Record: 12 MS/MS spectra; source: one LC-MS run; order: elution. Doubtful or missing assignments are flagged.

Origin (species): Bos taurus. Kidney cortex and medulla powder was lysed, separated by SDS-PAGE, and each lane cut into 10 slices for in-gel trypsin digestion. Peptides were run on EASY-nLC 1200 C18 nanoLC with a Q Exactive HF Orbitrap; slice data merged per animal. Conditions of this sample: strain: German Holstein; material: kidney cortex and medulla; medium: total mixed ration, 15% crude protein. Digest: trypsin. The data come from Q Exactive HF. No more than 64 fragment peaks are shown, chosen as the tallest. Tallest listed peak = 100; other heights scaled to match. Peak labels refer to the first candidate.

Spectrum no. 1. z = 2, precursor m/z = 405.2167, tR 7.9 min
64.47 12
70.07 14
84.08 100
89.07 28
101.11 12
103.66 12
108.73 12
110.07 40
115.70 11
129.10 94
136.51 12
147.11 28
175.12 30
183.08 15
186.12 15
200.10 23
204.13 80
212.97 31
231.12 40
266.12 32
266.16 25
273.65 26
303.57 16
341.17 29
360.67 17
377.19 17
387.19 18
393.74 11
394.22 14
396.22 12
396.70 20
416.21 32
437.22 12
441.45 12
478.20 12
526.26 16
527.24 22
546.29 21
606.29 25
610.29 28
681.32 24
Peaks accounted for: 147.11 y1 +K; 204.13 y2 +G; 416.21 y4 +PD; 681.32 y6 +HQ; 341.17 y6^2; 266.16 b2 +KH; 394.22 b3 +Q; 606.29 b5 +PD; 129.10 y1-H2O; 186.12 y2-H2O; 526.26 y5-H2O; 527.24 y5-NH3; 377.19 b3-NH3; 101.11 a1; 396.22 p-H2O^2; 396.70 p-NH3^2; 478.20 int. HQPD; 70.07 P immonium; 84.08 K-NH3 immonium; 110.07 H immonium
Likeliest peptide: KHQPDGK 95%

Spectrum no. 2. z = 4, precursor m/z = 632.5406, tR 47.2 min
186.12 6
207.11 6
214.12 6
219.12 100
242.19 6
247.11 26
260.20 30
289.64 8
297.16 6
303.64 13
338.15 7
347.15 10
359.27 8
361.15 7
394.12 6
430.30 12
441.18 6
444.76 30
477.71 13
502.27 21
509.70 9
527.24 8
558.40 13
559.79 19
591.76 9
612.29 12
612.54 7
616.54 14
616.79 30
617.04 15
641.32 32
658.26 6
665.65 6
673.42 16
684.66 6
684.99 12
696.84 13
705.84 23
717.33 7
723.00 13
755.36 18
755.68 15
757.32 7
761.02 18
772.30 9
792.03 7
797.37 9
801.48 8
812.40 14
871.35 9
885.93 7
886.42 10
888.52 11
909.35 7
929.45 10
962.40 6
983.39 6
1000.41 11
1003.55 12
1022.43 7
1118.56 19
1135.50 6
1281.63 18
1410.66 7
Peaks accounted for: 260.20 y2 +LK; 359.27 y3 +V; 430.30 y4 +A; 558.40 y5 +K; 673.42 y6 +D; 801.48 y7 +Q; 888.52 y8 +S; 444.76 y8^2; 502.27 y9^2 +D; 1118.56 y10 +D; 559.79 y10^2; 1281.63 y11 +Y; 641.32 y11^2; 1410.66 y12 +E; 705.84 y12^2; 812.40 y14^2 +NV; 885.93 y15^2 +F; 929.45 y16^2 +S; 665.65 y17^3 +H; 684.66 y18^3 +G; 723.00 y19^3 +N(+0.98); 761.02 y20^3 +N; 247.11 b2 +M(+15.99)V; 361.15 b3 +N; 509.70 b9^2; 242.19 y2-H2O; 696.84 y12-H2O^2; 297.16 b3-CH4SO; 219.12 a2; 616.54 p-CH4SO^4; 186.12 int. VN-CO; 214.12 int. VN; 394.12 int. YDD; 616.79 p-CH4SO^4 isotope; 617.04 p-CH4SO^4 2nd isotope; 684.99 y18^3 isotope
Likeliest peptide: M(+15.99)VNN(+0.98)GHSFNVEYDDSQDKAVLK 90%

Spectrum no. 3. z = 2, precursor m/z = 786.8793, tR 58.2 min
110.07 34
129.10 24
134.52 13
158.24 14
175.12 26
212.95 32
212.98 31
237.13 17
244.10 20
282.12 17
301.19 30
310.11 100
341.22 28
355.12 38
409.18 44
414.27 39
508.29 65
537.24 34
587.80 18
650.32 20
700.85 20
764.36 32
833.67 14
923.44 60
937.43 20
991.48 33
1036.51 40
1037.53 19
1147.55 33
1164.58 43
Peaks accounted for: 175.12 y1 +R; 508.29 y4 +GIY; 923.44 y8; 1036.51 y9 +L; 1164.58 y10 +Q; 700.85 y12^2 +HV; 310.11 b3 +DGH; 409.18 b4 +V; 537.24 b5 +Q; 650.32 b6 +L; 764.36 b8 +GG; 1147.55 y10-NH3; 282.12 a3; 237.13 int. HV; 341.22 int. VQL; 110.07 H immonium
Likeliest peptide: DGHVQLGGWN(+0.98)GIYR 98%

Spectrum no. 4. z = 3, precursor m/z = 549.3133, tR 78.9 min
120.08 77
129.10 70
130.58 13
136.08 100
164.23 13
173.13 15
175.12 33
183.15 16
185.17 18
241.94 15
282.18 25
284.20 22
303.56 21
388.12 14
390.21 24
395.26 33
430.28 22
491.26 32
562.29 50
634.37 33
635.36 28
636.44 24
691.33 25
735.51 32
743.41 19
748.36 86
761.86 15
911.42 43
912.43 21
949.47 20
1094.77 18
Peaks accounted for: 175.12 y1 +R; 390.21 y3 +SQ; 491.26 y4 +T; 562.29 y5 +A; 691.33 y6 +E; 748.36 y7 +G; 911.42 y8 +Y; 636.44 b6; 735.51 b7 +V; 282.18 int. PLA; 284.20 int. ALV; 395.26 int. PLAL; 136.08 Y immonium
Likeliest peptide: LKPLALVYGEATSQR 98%

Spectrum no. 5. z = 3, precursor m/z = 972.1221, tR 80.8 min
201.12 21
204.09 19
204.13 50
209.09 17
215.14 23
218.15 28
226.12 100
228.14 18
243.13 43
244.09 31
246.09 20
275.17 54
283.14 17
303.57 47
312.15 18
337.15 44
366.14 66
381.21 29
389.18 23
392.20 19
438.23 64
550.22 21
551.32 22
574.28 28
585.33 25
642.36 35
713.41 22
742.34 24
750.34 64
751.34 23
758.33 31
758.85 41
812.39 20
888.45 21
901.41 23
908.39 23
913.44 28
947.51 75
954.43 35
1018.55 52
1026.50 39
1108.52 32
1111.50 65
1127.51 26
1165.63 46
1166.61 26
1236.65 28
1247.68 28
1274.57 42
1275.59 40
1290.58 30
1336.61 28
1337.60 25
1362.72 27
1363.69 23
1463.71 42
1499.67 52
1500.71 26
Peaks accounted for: 204.13 y2 +GK; 275.17 y3 +A; 438.23 y4 +Y; 551.32 y5 +I; 1111.50 y10; 1274.57 y11 +Y; 1499.67 y13 +PQ; 750.34 y13^2; 389.18 int. PQY
Likeliest peptide: LM(+15.99)FEYQTLLEEPQYGENMEIYAGK as its M+2 isotope 85% or anything else 15%

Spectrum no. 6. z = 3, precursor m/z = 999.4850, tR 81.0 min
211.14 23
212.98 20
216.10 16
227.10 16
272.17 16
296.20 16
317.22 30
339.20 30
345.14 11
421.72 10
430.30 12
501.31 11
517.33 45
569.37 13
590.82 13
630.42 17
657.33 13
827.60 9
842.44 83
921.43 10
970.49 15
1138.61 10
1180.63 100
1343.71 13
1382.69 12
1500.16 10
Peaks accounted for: 501.31 y4; 842.44 y7 +PED; 421.72 y7^2; 970.49 y8 +Q; 1180.63 y10 +PL; 590.82 y10^2; 657.33 b6; 211.14 int. PL; 227.10 int. PE; 339.20 int. PLQ
Likeliest peptide: ALNPNFC(+71.04)FLQC(+71.04)TSAYPLQPEDVNLR as its M+1 isotope 85% or anything else 15%

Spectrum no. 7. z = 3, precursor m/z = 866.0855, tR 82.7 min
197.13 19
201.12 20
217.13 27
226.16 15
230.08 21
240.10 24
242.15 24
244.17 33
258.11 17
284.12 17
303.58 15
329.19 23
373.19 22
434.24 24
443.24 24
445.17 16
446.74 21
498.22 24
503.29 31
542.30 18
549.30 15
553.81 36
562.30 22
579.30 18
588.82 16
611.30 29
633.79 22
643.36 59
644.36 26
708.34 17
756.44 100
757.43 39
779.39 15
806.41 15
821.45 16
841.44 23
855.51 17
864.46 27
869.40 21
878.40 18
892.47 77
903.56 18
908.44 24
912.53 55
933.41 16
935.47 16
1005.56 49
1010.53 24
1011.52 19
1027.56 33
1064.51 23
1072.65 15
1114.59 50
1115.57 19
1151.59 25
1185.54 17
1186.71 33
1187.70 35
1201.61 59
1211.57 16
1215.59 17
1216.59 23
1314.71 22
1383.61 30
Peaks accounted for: 434.24 y3 +WTK; 562.30 y4 +Q; 806.41 y6 +MI; 935.47 y7 +E; 1064.51 y8 +E; 1211.57 y9 +F; 1383.61 y11 +N(+0.98)G; 878.40 y14^2 +PFQ; 242.15 b2 +QL; 841.44 b8; 329.19 y5-H2O^2; 869.40 y14-H2O^2
Likeliest peptide: QLAAVTEQPFQN(+0.98)GFEEMIQWTK 85% or anything else 15%

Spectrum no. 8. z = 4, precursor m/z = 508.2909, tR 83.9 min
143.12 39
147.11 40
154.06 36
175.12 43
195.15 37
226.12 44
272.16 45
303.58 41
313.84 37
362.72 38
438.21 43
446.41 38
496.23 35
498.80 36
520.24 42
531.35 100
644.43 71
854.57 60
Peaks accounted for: 147.11 y1 +K; 531.35 y5; 644.43 y6 +I; 854.57 y8 +PL; 520.24 b4; 272.16 int. SIA
Likeliest peptide: IYQDPQVM(+15.99)LAPLISIALK as its M+1 isotope 90%

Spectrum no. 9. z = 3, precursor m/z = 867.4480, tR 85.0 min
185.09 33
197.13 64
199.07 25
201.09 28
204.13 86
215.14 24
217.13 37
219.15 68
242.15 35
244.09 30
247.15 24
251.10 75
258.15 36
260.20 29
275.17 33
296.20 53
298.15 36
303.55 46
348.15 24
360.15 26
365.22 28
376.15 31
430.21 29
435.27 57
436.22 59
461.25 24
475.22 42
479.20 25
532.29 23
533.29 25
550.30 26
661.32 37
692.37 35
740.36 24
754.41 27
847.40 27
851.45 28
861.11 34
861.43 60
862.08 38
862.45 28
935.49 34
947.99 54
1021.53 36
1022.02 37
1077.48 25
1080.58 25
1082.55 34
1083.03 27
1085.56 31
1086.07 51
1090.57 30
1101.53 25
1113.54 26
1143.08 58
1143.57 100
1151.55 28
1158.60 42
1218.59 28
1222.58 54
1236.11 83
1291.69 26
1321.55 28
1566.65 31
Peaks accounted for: 204.13 y2 +GK; 436.22 y4 +TM; 1090.57 y10; 947.99 y17^2; 1021.53 y18^2 +F; 1085.56 y19^2 +Q; 1143.08 y20^2 +D; 1236.11 y21^2 +W; 430.21 b3 +KWD; 1082.55 b18^2; 661.32 y6-NH3; 298.15 b2-NH3; 1218.59 b21-NH3^2; 861.11 p-H2O^3; 861.43 p-NH3^3; 475.22 int. LETM; 1086.07 y19^2 isotope; 1143.57 y20^2 isotope
Likeliest peptide: KWDQFYSEVLGRPTTLLETMGK as its M+1 isotope 90%

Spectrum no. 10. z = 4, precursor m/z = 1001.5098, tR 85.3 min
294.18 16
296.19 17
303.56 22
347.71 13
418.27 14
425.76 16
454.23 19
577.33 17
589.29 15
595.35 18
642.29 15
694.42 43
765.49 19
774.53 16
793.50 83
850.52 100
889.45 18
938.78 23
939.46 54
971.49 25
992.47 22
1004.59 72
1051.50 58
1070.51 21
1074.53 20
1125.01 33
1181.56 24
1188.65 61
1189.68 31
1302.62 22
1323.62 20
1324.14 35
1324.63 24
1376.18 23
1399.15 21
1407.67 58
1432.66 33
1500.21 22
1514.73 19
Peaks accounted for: 1432.66 y12; 1051.50 y18^2; 1125.01 y19^2 +M(+15.99); 1181.56 y20^2 +L; 1324.14 y23^2 +GEV; 1500.21 y27^2; 595.35 b5; 694.42 b6 +V; 347.71 b6^2; 793.50 b7 +V; 850.52 b8 +G; 425.76 b8^2; 1004.59 b10 +PG; 1188.65 b12 +PS; 1399.15 y25-H2O^2; 765.49 a7; 454.23 int. PAGEV
Likeliest peptide: RPLEVVVGPGPSPAGEVLM(+15.99)VEVENVAHEDFQ(+0.98)VTEEVK 45% or RPLEVVVGPGPSPAGEVLM(+15.99)VEVEN(+0.98)VAHEDFQVTEEVK 30% or RPLEVVVGPGPSPAGEVLM(+15.99)VEVENVAHEDFQVTEEVK as its M+1 isotope 10%

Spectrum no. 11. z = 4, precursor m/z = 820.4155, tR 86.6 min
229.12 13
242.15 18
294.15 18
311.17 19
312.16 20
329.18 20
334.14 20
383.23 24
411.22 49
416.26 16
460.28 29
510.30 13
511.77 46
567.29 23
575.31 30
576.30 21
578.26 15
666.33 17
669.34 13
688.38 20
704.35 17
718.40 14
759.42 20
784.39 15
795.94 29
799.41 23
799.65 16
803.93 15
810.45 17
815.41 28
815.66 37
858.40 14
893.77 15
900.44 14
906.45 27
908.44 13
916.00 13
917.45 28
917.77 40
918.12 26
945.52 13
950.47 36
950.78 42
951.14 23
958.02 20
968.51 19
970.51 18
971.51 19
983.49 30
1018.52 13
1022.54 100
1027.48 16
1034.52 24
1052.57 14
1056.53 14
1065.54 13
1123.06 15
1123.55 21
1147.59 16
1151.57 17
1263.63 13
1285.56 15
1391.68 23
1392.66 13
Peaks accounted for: 460.28 y4; 575.31 y5 +D; 688.38 y6 +I; 759.42 y7 +A; 906.45 y8 +M(+15.99); 1034.52 y9 +Q; 1147.59 y10 +I; 1391.68 y12 +ED; 329.18 b3 +QSI; 311.17 b3-H2O; 312.16 b3-NH3; 411.22 b4-NH3; 510.30 b5-NH3; 1056.53 b19-NH3^2; 815.41 p-NH3^4; 242.15 int. VAA; 815.66 p-NH3^4 isotope
Likeliest peptide: QSIVVAASSRPEMDKWVEDIQM(+15.99)AIDLAEK as its M+3 isotope 90%

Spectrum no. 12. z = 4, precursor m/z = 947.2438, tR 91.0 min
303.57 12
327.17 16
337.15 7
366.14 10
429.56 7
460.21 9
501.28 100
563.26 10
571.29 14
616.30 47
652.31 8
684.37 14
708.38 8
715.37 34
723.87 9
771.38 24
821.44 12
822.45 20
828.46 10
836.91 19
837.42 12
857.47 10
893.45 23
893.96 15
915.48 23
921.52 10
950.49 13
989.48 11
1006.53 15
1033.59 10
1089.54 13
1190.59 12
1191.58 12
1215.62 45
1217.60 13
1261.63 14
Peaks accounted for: 501.28 y5; 616.30 y6 +D; 715.37 y7 +V; 828.46 y8 +L; 915.48 y9 +S; 1089.54 y10 +C(+71.04); 1190.59 y11 +T; 1261.63 y12 +A; 652.31 b6; 1215.62 b11; 771.38 b15^2; 836.91 b16^2 +M; 893.45 b17^2 +L; 1006.53 b19^2 +LL; 563.26 b5-H2O; 327.17 int. PTGA; 571.29 int. PTGAML
Likeliest peptide: SFFQAAAEHLLPTGAMLLLLEAQAATC(+71.04)SLVDPATGR as its M+1 isotope 90%